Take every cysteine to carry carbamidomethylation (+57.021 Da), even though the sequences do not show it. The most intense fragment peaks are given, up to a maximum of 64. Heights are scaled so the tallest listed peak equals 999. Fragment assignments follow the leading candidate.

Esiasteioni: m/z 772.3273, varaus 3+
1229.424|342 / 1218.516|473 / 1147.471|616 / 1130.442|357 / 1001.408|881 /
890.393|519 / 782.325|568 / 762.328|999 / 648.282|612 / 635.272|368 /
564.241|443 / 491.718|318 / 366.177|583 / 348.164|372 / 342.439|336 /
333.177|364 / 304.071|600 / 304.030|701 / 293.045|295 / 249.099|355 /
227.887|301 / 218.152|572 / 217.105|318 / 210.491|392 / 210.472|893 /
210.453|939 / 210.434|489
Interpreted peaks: y2 = 218.152; y3 = 333.177; y6 = 648.282; y7 = 762.328; y8 = 890.393; y10 = 1147.471; y11 = 1218.516; b3 = 366.177; b7 = 782.325; y9-NH3 = 1001.408; y10-NH3 = 1130.442; b2-H2O = 249.099; b3-H2O = 348.164; b5-H2O = 564.241; b6-H2O = 635.272
Best hit: EHVESAENNSAEQQNGEEDAK (strong, 90%)
Mods: none
Formula: C90H139N29O43
Monoisotopic mass: 2313.9582 Da
Bonds covered: 9 of 20
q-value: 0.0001
Taxon: Toxoplasma gondii
Observed mass: 2313.960 Da

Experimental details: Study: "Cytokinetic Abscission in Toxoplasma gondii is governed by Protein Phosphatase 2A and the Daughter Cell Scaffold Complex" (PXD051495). Organism(s): Toxoplasma gondii. The proteins were cleaved with trypsin. For these measurements the instrument was Q Exactive HF.